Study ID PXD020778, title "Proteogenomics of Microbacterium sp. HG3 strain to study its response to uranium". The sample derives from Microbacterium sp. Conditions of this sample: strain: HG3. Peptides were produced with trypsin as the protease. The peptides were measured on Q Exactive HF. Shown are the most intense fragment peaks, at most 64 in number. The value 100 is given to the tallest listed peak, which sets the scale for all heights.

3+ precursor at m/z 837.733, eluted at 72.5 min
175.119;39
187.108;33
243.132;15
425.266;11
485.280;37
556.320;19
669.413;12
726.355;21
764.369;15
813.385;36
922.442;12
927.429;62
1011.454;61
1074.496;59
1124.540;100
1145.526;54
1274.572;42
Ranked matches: {"IMAHLSGDEGLIEAFNSGEDLHR": 0.90}
Chemical formula: C107H167N31O37S; Theoretical neutral mass: 2510.1860 Da; Protein: DNA polymerase I (polA, A0A4Y4B5C0); Location: 661-683; Neutral mass: 2510.177 Da
Fragment matches:
ion	m/z
y(1)	175.119
y(3)	425.266
y(6)	726.355
y(7)	813.385
y(8)	927.429
y(9)	1074.496
y(10)	1145.526
y(11)	1274.572
b(10)	1011.454
b(11)	1124.540
int. IE	243.132